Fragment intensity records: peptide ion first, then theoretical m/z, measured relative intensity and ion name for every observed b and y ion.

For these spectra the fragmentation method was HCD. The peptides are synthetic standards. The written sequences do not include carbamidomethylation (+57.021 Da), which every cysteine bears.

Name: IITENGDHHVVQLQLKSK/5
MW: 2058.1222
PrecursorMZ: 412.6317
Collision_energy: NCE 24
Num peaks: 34
147.113 41 y1
227.175 255 b2
234.145 99 y2
302.195 11 y5^2
328.223 44 b3
348.225 6 y9^3
358.737 57 y6^2
362.240 78 y3
393.912 65 y10^3
422.766 107 y7^2
439.598 278 y11^3
457.266 32 b4
472.300 147 y8^2
475.324 198 y4
477.940 38 y12^3
496.948 270 y13^3
509.241 50 b9^2
521.835 97 y9^2
534.962 999 y14^3
566.637 140 b15^3
577.976 367 y15^3
590.364 75 y10^2
603.382 194 y5
608.309 9 b11^2
611.659 709 y16^3
658.893 81 y11^2
672.339 33 b12^2
716.466 175 y6
728.881 21 b13^2
744.918 77 y13^2
801.939 165 y14^2
844.525 108 y7
866.460 9 y15^2
943.594 44 y8

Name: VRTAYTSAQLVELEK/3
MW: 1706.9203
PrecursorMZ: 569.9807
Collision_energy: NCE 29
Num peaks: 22
147.113 974 y1
276.155 254 y2
389.239 209 y3
390.206 111 b7^2
428.262 196 b4
429.750 89 y7^2
465.269 107 y8^2
489.754 198 b9^2
518.282 349 y4
546.296 324 b10^2
591.325 422 b5
617.350 999 y5
640.840 105 y11^2
660.351 541 b12^2
692.373 419 b6
726.883 261 y13^2
730.435 890 y6
779.405 508 b7
850.442 519 b8
858.493 416 y7
929.530 245 y8
978.500 430 b9

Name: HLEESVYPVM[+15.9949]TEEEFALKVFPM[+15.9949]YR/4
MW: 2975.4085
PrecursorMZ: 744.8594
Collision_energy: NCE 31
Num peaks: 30
175.119 114 y1
243.112 32 y3^2
251.150 273 b2
380.193 67 b3
429.703 94 b7^2
478.230 109 b8^2
478.755 96 y7^2
509.235 181 b4
535.297 36 y8^2
582.270 357 y4
596.267 266 b5
644.350 99 y10^2
695.336 999 b6
707.013 539 y17^3
708.871 59 y11^2
729.339 386 y5
761.367 91 y18^3
773.392 109 y12^2
828.407 336 y6
831.407 115 b21^3
837.913 121 y13^2
858.399 982 b7
880.418 51 b22^3
888.437 324 y14^2
956.502 199 y7
961.955 395 y15^2
1011.489 121 y16^2
1054.520 66 b9
1060.016 251 y17^2
1069.586 107 y8

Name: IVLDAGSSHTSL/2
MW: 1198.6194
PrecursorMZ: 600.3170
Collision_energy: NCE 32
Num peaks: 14
110.071 33 imm. H
132.102 74 y1
213.160 941 b2
219.134 29 y2
326.244 35 b3
441.271 30 b4
457.241 164 y4
544.273 120 y5
631.305 96 y6
688.326 303 y7
759.363 414 y8
874.390 596 y9
987.474 999 y10
1086.543 163 y11

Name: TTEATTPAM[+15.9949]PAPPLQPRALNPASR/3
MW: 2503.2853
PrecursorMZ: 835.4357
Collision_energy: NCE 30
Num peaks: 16
175.119 26 y1
203.103 39 b2
332.145 87 b3
403.182 110 b4
491.283 22 y9^2
504.230 23 b5
605.278 32 b6
708.907 280 y13^2
744.426 113 y14^2
792.952 999 y15^2
866.470 86 y16^2
901.988 98 y17^2
920.403 32 b9
950.515 982 y18^2
1001.039 151 y19^2
1051.562 96 y20^2

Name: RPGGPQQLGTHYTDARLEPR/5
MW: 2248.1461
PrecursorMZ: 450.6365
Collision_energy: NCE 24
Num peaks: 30
175.119 6 y1
184.606 9 b4^2
224.138 7 y5^3
233.132 46 b5^2
254.161 163 b2
272.172 248 y2
297.161 168 b6^2
311.183 78 b3
361.191 130 b7^2
368.204 991 b4
371.222 999 y6^2
417.733 25 b8^2
419.883 75 y10^3
428.735 12 y7^2
453.565 37 y11^3
465.257 23 b5
472.572 351 y12^3
479.259 59 y8^2
510.267 498 y13^3
552.953 155 y14^3
560.791 137 y9^2
593.315 149 b6
595.639 24 y15^3
616.987 33 b17^3
627.990 13 y16^3
629.320 113 y10^2
679.844 23 y11^2
708.355 144 y12^2
721.374 69 b7
764.897 23 y13^2